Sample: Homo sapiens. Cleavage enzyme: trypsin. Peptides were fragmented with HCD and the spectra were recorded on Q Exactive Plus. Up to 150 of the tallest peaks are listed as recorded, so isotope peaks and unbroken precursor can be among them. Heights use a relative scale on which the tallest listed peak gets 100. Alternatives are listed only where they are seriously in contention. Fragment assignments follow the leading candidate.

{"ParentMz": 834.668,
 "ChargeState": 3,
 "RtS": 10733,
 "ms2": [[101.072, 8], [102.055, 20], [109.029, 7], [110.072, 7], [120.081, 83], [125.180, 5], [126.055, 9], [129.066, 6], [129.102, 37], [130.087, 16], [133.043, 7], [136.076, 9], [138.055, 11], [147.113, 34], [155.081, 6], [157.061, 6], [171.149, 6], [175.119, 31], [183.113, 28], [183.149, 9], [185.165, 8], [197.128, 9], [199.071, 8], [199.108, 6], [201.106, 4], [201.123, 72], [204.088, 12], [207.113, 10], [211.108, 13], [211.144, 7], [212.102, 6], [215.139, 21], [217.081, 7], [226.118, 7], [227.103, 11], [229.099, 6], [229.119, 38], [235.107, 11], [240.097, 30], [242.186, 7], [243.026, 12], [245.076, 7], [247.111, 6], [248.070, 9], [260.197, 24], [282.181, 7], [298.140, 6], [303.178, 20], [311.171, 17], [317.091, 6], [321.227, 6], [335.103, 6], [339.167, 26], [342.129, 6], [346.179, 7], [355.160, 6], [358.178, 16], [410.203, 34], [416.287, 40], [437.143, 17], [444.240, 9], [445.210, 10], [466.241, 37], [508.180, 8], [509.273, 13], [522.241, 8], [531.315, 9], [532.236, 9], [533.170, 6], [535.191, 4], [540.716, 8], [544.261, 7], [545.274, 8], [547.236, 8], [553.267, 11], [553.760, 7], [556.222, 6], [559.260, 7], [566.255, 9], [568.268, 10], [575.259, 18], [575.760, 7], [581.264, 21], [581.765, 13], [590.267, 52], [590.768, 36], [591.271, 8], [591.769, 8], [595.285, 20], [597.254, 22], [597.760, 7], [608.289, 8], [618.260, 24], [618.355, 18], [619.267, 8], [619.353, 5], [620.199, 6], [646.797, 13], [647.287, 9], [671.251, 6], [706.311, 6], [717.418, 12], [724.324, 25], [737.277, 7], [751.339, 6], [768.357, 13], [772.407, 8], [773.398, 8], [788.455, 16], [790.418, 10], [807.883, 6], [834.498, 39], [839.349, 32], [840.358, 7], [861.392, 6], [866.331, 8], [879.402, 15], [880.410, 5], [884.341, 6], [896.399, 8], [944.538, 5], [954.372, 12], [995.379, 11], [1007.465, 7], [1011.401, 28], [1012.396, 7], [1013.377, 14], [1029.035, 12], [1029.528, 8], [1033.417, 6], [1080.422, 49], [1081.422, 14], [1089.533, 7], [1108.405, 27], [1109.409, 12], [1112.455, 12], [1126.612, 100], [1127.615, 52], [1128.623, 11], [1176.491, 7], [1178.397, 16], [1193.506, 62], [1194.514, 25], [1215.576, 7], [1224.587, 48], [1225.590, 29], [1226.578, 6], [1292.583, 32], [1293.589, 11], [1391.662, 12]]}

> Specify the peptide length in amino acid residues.
A total of 21 residues.

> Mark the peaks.
175.12  y1
303.18  y2
466.24  y3
595.29  y4
298.14  y4²⁺
724.32  y5
839.35  y6
954.37  y7
1011.40  y8
1178.40  y9
229.12  b2
884.34  b8
1013.38  b9
1112.46  b10
706.31  y5-H2O
1080.42  y9-H3PO4
540.72  y9-H3PO4²⁺
597.25  y10-H3PO4²⁺
1292.58  y11-H3PO4
646.80  y11-H3PO4²⁺
1391.66  y12-H3PO4
211.11  b2-H2O
358.18  b3-H2O
445.21  b4-H2O
532.24  b5-H2O
866.33  b8-H2O
995.38  b9-H2O
1193.51  b11-H2O
102.06  a1
201.12  a2
199.07  int SE-H2O
207.11  int FS-CO
217.08  int SE
235.11  int FS
245.08  int DE
248.07  int SC(+57.02)
317.09  int SSC(+57.02)-H2O
335.10  int SSC(+57.02)
101.07  Q immonium
120.08  F immonium
133.04  C(cam) immonium
136.08  Y immonium
597.76  y10-H3PO4²⁺ iso1
840.36  y6 iso1
1012.40  y8 iso1
1081.42  y9-H3PO4 iso1
1194.51  b11-H2O iso1
1293.59  y11-H3PO4 iso1

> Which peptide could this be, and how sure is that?
EVFSSC(+57.02)SSEVVLS(+79.97)GDDEEYQR (0.90)

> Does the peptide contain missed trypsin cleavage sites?
No site was missed.

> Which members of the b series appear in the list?
b2, b8, b9 and b10.